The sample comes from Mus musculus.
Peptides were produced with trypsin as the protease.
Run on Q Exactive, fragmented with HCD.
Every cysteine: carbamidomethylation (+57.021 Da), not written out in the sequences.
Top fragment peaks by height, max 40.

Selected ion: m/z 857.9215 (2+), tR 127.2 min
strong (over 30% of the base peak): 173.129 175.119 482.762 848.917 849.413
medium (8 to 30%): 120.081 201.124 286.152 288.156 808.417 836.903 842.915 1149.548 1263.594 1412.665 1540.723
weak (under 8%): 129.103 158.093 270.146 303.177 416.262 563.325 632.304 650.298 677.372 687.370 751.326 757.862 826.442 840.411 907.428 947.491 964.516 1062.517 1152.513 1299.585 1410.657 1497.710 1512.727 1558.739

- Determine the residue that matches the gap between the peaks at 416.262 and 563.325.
  Delta = 147.063; match: phenylalanine (F) (residue mass 147.068).

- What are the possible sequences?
  SLSFNSDRMNFLQR
Posterior probability: 0.99

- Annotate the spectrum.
  120.08: immonium F, 158.09: y1-NH3, 173.13: a2, 175.12: y1, 201.12: b2, 270.15: b3-H2O, 286.15: y2-NH3, 288.16: b3, 303.18: y2, 416.26: y3, 482.76: y7++, 563.33: y4, 632.30: y10-NH3++, 650.30: b11++, 677.37: y5, 751.33: b7, 757.86: y12++, 808.42: y6, 848.92: precursor-H2O++, 849.41: precursor-NH3++, 907.43: b8, 947.49: y7-NH3, 964.52: y7, 1062.52: y8-NH3, 1149.55: y9-NH3, 1152.51: b10, 1263.59: y10-NH3, 1299.59: b11, 1410.66: y11-NH3, 1412.67: b12, 1512.73: a13, 1540.72: b13

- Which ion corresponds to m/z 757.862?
  The peak at m/z 757.862 comes from y12++, that is, the last 12 residues (SFNSDRMNFLQR), charge 2+.

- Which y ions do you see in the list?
  y1, y2, y3, y4, y5, y6, y7 and y12.

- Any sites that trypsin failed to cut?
  Missed after R8; count 1.

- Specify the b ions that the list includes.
  b2, b3, b7, b8, b10, b11, b12 and b13.